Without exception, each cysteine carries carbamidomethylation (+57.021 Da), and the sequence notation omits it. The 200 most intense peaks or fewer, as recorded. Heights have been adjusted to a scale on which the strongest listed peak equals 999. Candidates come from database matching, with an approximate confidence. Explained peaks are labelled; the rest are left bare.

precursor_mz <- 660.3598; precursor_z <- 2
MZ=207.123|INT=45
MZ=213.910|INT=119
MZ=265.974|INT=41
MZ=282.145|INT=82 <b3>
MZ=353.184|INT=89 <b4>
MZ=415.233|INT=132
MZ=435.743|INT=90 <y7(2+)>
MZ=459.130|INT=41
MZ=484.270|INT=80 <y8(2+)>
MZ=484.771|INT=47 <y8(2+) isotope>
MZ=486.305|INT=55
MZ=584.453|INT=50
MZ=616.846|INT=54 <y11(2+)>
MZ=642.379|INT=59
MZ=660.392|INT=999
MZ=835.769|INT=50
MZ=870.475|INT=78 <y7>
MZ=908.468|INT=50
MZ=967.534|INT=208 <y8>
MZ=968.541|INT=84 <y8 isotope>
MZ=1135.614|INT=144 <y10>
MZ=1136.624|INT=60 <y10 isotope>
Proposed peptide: SPPAPPPYK(+42.01)APR
Confidence in the match: fairly confident, 90%
Not ruled out: none in contention
PTMs: acetylation on K9 | Elemental formula: C62H94N16O16 | Calculated monoisotopic mass: 1318.7034 Da | Explained intensity: 38% | Cleavages seen: 5 of 11 | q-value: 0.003 | Taxon: Homo sapiens | Order taken from the database: P6-R12

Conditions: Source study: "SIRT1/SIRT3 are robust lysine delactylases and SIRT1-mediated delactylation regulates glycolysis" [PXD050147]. organism=Homo sapiens. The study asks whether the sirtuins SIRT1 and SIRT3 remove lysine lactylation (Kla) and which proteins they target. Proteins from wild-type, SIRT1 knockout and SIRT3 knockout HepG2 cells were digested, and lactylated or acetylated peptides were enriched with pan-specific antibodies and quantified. HepG2 cell lysates were digested in solution with trypsin. Peptides were enriched with pan anti-Kla or pan anti-Kac antibody beads in NETN buffer, eluted with 0.1% TFA, and analysed label-free on a Q Exactive HF. Sample conditions: strain: HepG2; material: cells; health: hepatoblastoma; genotype: wild type; extract: lysine acetylation peptide enrichment (pan anti-Kac). Proteins were proteolysed with trypsin. The measurements used Q Exactive HF as the mass spectrometer and HCD for fragmentation.